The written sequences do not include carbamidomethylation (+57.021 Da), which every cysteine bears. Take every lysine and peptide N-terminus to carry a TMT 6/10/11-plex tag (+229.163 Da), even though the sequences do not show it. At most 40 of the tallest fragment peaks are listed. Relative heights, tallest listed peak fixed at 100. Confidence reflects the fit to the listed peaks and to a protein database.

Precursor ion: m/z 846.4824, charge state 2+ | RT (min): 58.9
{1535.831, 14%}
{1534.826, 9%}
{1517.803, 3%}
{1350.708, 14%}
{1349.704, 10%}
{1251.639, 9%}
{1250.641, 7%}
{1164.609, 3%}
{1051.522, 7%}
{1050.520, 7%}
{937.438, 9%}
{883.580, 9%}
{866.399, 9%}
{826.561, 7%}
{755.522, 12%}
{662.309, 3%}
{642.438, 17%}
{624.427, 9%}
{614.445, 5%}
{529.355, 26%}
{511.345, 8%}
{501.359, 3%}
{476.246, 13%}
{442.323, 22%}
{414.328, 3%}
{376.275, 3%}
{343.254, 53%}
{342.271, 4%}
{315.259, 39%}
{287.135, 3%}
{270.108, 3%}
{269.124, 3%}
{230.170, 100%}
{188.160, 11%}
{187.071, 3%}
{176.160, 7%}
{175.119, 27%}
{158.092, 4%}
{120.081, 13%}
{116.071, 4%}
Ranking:
1) IVSLLAGFGETAER [secure, 99%]
Mods: only the fixed ones
Calculated monoisotopic mass: 1690.9457 Da
Precursor mass error: +2.7 ppm
Explained intensity: 88%
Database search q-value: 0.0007
From protein: Legumain (Lgmn, O89017)
Protein positions: 354-367
Protein's organism: Mus musculus
Residues whose order the peaks leave open: G9-E10, T11-E13
Peak labels: imm. F (120.081), y1-NH3+ (158.092), y1+ (175.119), int. GE (187.071), intact tag (230.170), y2-NH3+ (287.135), a1+ (315.259), b1+ (343.254), a2+ (414.328), b2+ (442.323), y4+ (476.246), a3+ (501.359), b3-H2O+ (511.345), b3+ (529.355), a4+ (614.445), b4-H2O+ (624.427), b4+ (642.438), y6+ (662.309), b5+ (755.522), b6+ (826.561), y8+ (866.399), b7+ (883.580), y9+ (937.438), y10+ (1050.520), y10+ isotope (1051.522), y12+ (1250.641), y12+ isotope (1251.639), y13+ (1349.704), y13+ isotope (1350.708)

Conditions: The sample analysed here came from Mus musculus. Sample details: strain: C57BL/6 background; material: tibialis anterior muscle; health: mixed: healthy and Duchenne muscular dystrophy models; multiplexed genotypes: wild type, mdx, mdx52 (3 mice each); fraction: IEF fraction 55. Enzymatic digestion was performed using trypsin. Run on Q Exactive, fragmented with HCD.